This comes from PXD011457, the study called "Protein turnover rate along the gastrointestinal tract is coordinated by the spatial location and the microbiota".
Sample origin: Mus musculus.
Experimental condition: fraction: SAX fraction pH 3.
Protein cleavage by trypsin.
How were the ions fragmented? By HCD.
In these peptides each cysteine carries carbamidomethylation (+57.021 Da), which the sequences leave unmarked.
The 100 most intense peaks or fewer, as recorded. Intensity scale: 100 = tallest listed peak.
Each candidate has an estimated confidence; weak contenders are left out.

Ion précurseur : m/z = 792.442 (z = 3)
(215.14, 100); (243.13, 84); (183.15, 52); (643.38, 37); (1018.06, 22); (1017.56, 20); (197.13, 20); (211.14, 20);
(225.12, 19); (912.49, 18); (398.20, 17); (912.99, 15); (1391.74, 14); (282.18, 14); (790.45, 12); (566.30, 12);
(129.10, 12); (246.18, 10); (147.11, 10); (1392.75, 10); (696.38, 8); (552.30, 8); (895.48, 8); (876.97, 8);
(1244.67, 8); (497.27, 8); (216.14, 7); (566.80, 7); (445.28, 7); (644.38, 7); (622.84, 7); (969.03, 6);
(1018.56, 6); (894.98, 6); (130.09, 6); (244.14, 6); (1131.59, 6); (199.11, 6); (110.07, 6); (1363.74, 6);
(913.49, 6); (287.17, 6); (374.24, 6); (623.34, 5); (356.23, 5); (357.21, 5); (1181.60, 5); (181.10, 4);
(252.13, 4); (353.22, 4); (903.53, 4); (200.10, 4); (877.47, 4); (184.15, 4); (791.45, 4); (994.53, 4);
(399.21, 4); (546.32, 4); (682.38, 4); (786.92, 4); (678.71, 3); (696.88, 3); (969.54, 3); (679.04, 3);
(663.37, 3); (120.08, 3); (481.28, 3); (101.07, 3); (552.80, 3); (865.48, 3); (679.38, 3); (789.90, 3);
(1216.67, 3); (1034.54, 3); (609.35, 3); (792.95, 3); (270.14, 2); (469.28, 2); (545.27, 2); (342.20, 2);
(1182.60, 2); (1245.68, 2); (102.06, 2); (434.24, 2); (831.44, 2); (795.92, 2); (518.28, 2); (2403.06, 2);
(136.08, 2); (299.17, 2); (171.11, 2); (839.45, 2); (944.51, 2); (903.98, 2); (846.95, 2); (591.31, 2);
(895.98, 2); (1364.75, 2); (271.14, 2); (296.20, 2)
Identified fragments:
m/z 147.11: y1
m/z 246.18: y2
m/z 374.24: y3
m/z 445.28: y4
m/z 546.32: y5
m/z 643.38: y6
m/z 790.45: y7
m/z 903.53: y8
m/z 663.37: y11^2
m/z 876.97: y15^2
m/z 912.49: y16^2
m/z 969.03: y17^2
m/z 1017.56: y18^2
m/z 678.71: y18^3
m/z 243.13: b2
m/z 342.20: b3
m/z 129.10: y1-18
m/z 130.09: y1-17
m/z 356.23: y3-18
m/z 357.21: y3-17
m/z 903.98: y16-17^2
m/z 225.12: b2-18
m/z 102.06: a1
m/z 215.14: a2
m/z 171.11: int PT-28
m/z 181.10: int PT-18
m/z 183.15: int PI-28
m/z 197.13: int VP
m/z 199.11: int PT
m/z 200.10: int AQ
m/z 211.14: int PI
m/z 252.13: int PTA-18
m/z 270.14: int PTA
m/z 271.14: int AAQ
m/z 282.18: int PIA
m/z 299.17: int AQV
m/z 353.22: int PIAA
m/z 398.20: int PTAQ
m/z 481.28: int PIAAQ
m/z 497.27: int PTAQV
m/z 101.07: imm(Q)
m/z 110.07: imm(H)
m/z 120.08: imm(F)
m/z 184.15: int PI-28 13C
m/z 216.14: a2 13C
m/z 244.14: b2 13C
m/z 399.21: int PTAQ 13C
m/z 644.38: y6 13C
m/z 679.04: y18^3 13C
m/z 679.38: y18^3 13C2
m/z 791.45: y7 13C
m/z 877.47: y15^2 13C
m/z 912.99: y16^2 13C
m/z 913.49: y16^2 13C2
m/z 969.54: y17^2 13C
m/z 1018.06: y18^2 13C
m/z 1018.56: y18^2 13C2
Top hit: ELVPIAAQLDREHLFPTAQVK [0.99]
PTMs: none; Formula: C108H175N29O31; Monoisotopic mass: 2374.3009 Da; Backbone bonds with an ion: 14 of 20; Source protein: Short-chain specific acyl-CoA dehydrogenase, mitochondrial (Acads, Q07417); Position in protein: 52-72; Protein's organism: Mus musculus; Observed mass: 2374.304 Da; Residues the ladder does not order: E1-L2, A7-D10, R11-H13